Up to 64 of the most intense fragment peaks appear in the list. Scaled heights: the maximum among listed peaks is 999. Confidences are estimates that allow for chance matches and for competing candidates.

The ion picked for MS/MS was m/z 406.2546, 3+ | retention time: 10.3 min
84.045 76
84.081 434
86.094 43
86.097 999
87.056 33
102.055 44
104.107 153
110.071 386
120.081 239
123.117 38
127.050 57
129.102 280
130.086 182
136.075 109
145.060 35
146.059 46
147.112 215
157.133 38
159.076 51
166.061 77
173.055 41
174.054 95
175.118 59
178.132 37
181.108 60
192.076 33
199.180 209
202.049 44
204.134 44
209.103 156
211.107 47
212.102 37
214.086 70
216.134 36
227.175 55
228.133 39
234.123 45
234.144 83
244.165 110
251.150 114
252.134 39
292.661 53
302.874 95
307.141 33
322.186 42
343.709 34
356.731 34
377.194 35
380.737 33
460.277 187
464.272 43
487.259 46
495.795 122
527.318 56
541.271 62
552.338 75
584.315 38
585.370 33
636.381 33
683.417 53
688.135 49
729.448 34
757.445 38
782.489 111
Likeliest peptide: LLAHVRPPVSK
Confidence: high, 99%
Molecular formula: C56H97N17O13
Theoretical neutral mass: 1215.7452 Da
Precursor mass error: -2.6 ppm
Backbone bonds with an ion: 8 of 10
Source protein: ATP-dependent 6-phosphofructokinase, muscle type (Pfkm, P47857)
Location: 387-397
Observed mass: 1215.742 Da
Order not shown by the fragments: P7-V9
Peak assignments:
84.045 76 ?
84.081 434 immonium K-NH3
86.094 43 ?
86.097 999 immonium L/I
87.056 33 ?
102.055 44 ?
104.107 153 ?
110.071 386 immonium H
120.081 239 ?
123.117 38 ?
127.050 57 ?
129.102 280 y1-H2O
130.086 182 y1-NH3
136.075 109 ?
145.060 35 ?
146.059 46 ?
147.112 215 y1
157.133 38 ?
159.076 51 ?
166.061 77 ?
173.055 41 ?
174.054 95 ?
175.118 59 ?
178.132 37 ?
181.108 60 int(AH-CO)
192.076 33 ?
199.180 209 a2
202.049 44 ?
204.134 44 ?
209.103 156 int(AH)
211.107 47 ?
212.102 37 ?
214.086 70 ?
216.134 36 y2-H2O
227.175 55 b2
228.133 39 ?
234.123 45 ?
234.144 83 y2
244.165 110 ?
251.150 114 ?
252.134 39 ?
292.661 53 ?
302.874 95 ?
307.141 33 ?
322.186 42 int(LAH)
343.709 34 ?
356.731 34 ?
377.194 35 ?
380.737 33 ?
460.277 187 y8++
464.272 43 int(AHVR)
487.259 46 ?
495.795 122 y9++
527.318 56 y5
541.271 62 ?
552.338 75 y10++
584.315 38 ?
585.370 33 ?
636.381 33 ?
683.417 53 y6
688.135 49 ?
729.448 34 ?
757.445 38 ?
782.489 111 y7

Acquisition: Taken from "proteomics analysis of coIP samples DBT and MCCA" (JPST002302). Sample organism: Mus musculus. Conditions of this sample: treatment: anti-MCCA antibody pull-down. Proteolytic enzyme: trypsin. Recorded with HCD fragmentation (instrument: Q Exactive).